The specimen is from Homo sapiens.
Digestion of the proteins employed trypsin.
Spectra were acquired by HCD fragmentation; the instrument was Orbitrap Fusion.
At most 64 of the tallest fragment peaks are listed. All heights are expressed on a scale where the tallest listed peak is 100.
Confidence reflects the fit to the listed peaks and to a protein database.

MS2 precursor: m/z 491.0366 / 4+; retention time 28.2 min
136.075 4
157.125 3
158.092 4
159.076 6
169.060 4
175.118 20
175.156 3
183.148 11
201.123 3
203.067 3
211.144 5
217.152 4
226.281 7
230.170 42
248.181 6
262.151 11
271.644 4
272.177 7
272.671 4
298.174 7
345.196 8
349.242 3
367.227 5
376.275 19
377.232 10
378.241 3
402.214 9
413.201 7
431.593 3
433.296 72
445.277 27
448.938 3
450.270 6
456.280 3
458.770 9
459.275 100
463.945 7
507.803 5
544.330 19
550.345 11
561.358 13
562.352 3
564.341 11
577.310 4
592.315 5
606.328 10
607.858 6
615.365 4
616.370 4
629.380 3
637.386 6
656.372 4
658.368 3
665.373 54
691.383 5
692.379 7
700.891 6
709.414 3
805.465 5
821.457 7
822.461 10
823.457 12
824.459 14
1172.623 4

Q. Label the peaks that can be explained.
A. 459.275 b5++; 433.296 y2+; 665.373 b9++; 230.170 tag ion; 376.275 y1+; 544.330 y3-NH3+; 561.358 y3+; 183.148 internal PL-CO; 564.341 b7++; 402.214 b2+; 692.379 b10-NH3++; 298.174 internal PLS; 413.201 internal PLSD; 607.858 b8++; 700.891 b10++; 450.270 b5-H2O++; 159.076 internal AS; 211.144 internal PL; 507.803 b6++; 656.372 b9-H2O++; 217.152 y2++; 272.671 y3-NH3++; 615.365 y4-NH3+; 201.123 internal LS; 203.067 internal SD

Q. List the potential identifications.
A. [+229.1629]-GDASK[+229.1629]PLSDAQGK[+229.1629] [near certain, 99%]

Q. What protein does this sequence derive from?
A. Zinc finger protein 830 (ZNF830, Q96NB3), residues 178 to 190.

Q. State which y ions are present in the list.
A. y1, y2 and y3.